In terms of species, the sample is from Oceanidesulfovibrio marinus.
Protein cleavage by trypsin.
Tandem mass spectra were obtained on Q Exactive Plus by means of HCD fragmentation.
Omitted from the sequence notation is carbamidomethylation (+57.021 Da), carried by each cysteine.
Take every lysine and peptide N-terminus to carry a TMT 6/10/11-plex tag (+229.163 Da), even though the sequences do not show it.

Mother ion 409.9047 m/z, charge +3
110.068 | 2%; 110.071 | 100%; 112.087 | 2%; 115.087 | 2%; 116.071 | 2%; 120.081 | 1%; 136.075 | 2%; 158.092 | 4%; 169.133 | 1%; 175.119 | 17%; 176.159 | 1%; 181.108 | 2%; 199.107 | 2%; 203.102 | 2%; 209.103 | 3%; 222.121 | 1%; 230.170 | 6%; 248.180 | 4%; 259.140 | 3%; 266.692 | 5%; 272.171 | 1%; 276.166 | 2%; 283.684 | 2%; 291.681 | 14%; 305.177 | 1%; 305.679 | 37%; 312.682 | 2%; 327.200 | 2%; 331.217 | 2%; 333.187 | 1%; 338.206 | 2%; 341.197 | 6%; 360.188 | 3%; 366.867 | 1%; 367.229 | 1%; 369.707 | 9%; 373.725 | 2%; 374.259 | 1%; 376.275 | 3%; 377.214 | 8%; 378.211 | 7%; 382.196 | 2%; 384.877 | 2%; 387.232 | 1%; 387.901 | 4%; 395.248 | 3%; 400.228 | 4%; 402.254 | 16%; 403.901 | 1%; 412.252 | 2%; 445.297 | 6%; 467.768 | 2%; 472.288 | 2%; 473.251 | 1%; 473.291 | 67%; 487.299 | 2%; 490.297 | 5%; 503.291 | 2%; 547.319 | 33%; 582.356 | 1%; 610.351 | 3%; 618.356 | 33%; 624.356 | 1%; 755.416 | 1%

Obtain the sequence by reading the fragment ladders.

The precursor has m/z 409.9047 and charge 3+, which gives a neutral mass of 1226.692 Da.

y ions in order from the C-terminus, measured from water plus a proton (19.018):
y1 175.119: +156.101 = R
y2 276.166: +101.047 = T
y3 377.214: +101.048 = T
y4 490.297: +113.083 = L/I
y5 547.319: +57.022 = G
y6 618.356: +71.037 = A
y7 755.416: +137.060 = H
End of the y ladder to MH+: 472.28 = a gap (could be G + W, or R + S, after taking off the terminal +229.16, in either order)

The b ladder begins at 1.007 (a proton) and is read from the N-terminus:
b1 331.217: +330.210 = T with the terminal +229.16
b2 402.254: +71.037 = A
b3 473.291: +71.037 = A
b4 610.351: +137.060 = H

The matched peptide reads TAAHAGITTR and has a calculated mass of 1226.693 Da. Telling L from I takes more than these masses.

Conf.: very high, 99%
Identified fragments: 175.119 = y1 | 276.166 = y2 | 377.214 = y3 | 490.297 = y4 | 547.319 = y5 | 618.356 = y6 | 755.416 = y7 | 378.211 = y7^2 | 331.217 = b1 | 402.254 = b2 | 473.291 = b3 | 610.351 = b4 | 305.679 = b4^2 | 341.197 = b5^2 | 369.707 = b6^2 | 158.092 = y1-NH3 | 259.140 = y2-NH3 | 360.188 = y3-NH3 | 472.288 = y4-H2O | 467.768 = b8-H2O^2 | 374.259 = a2 | 445.297 = a3 | 582.356 = a4 | 403.901 = prec-H2O^3 | 181.108 = internal-AH-CO | 203.102 = internal-TT | 209.103 = internal-AH | 110.071 = imm. H | 112.087 = imm. R-NH3 | 230.170 = intact tag